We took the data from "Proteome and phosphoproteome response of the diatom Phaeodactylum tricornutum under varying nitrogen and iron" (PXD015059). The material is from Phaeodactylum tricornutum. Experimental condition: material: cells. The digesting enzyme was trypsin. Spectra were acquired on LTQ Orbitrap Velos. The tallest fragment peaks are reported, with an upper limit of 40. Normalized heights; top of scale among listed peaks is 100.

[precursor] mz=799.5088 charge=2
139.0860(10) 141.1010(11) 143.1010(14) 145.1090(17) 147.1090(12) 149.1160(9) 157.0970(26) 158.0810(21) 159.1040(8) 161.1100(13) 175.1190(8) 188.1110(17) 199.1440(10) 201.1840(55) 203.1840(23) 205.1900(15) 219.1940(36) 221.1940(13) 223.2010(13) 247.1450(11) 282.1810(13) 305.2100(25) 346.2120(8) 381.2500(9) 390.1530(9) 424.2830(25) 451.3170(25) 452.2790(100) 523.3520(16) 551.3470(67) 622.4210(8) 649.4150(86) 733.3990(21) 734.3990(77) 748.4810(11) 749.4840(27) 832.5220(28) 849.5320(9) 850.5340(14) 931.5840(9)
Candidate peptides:
- [+304.2054]-FVVVTVPTK[+304.2054] (99%)
Modified residues: an iTRAQ 8-plex tag on the N-terminus and an iTRAQ 8-plex tag on K9
Formula: C62[13C]14H128N16[15N]2O18
Precursor error: -2.1 ppm
Bond coverage: 6 of 8
From protein: AAA+ ATPase domain-containing protein (PTTT1_LOCUS27488, A0A8J9T7K3)
Residues: 333-341
Taxon: Phaeodactylum tricornutum
Precursor neutral mass: 1597.003 Da
Order not fixed by the main ion series: P7-T8
Identified fragments:
452.2790,b1
649.4150,y3
551.3470,b2
832.5220,b5-H2O
749.4840,b4
424.2830,a1
451.3170,y1
305.2100,intact tag
523.3520,a2
850.5340,b5
748.4810,y4
199.1440,internal-VV
931.5840,b6-H2O
849.5320,y5
622.4210,a3